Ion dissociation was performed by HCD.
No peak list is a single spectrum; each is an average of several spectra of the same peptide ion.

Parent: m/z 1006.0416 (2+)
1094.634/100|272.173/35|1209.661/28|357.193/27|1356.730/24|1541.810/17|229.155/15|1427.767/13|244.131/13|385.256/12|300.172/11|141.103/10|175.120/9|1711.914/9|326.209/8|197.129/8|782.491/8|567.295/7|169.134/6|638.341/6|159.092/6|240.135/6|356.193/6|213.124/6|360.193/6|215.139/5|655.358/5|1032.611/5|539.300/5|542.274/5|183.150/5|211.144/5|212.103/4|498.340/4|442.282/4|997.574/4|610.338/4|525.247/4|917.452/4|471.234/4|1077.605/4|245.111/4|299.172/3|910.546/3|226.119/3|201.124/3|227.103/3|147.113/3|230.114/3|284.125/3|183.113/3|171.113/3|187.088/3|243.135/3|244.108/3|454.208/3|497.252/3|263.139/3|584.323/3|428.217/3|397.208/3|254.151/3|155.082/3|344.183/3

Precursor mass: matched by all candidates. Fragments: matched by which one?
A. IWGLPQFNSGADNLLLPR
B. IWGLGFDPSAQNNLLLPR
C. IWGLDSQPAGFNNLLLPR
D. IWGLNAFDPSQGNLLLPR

D, IWGLNAFDPSQGNLLLPR. Matched b and y ions by option: 8 for A, 8 for B, 8 for C and 18 for D.

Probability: 99%
Assigned peaks: 159.09 (imm. W); 171.11 (internal GL); 175.12 (y1); 183.15 (internal LP-28); 211.14 (internal LP); 244.11 (internal WG); 272.17 (y2); 299.17 (internal LNA); 300.17 (b2); 356.19 (internal GLNA); 357.19 (b3); 385.26 (y3); 471.23 (internal WGLN); 498.34 (y4); 567.30 (b5-17); 584.32 (b5); 655.36 (b6); 782.49 (y7); 910.55 (y8); 917.45 (b8); 997.57 (y9); 1077.61 (y10-17); 1094.63 (y10); 1209.66 (y11); 1356.73 (y12); 1427.77 (y13); 1541.81 (y14); 1711.91 (y16)